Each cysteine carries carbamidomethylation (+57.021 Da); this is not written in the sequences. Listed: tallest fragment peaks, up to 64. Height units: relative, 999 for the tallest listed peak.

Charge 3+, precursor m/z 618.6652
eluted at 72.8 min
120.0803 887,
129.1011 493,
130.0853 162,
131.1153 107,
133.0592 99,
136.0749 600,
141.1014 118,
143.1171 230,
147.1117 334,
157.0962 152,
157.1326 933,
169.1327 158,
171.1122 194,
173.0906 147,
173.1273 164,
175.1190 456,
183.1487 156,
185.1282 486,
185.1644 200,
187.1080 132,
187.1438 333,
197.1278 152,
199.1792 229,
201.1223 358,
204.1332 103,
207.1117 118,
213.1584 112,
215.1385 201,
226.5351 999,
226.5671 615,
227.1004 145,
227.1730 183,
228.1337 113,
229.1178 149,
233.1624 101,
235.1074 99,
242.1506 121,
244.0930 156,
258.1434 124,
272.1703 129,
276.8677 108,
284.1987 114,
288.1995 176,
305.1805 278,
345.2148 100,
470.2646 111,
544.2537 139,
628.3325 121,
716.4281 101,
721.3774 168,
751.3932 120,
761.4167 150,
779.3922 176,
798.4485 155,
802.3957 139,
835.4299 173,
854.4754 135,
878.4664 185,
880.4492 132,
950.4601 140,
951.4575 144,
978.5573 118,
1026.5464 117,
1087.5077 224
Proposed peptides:
1. ALLDAGLLHGDCLTVTGK, fairly high
Formula: C80H136N22O26S; Theoretical neutral mass: 1852.9717 Da; Error: +1.1 ppm; Share of listed intensity explained: 30%; Observed mass: 1852.974 Da; Residues the ladder does not order: A1-L2, L3-D4, A5-L8, G10-V15
Matched peaks:
129.1011: y1-H2O
130.0853: y1-NH3
147.1117: y1
157.1326: a2
185.1282: b2
187.1080: y2-NH3
204.1332: y2
242.1506: int AGL
244.0930: int DAG
258.1434: int VTG
305.1805: y3
544.2537: y10^2+
721.3774: y14^2+
835.4299: y16^2+
950.4601: y9
951.4575: y9 13C
1087.5077: y10

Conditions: Sample conditions: material: tomb wall material. The proteins were cleaved with trypsin. Source instrument: Orbitrap Exploris 480.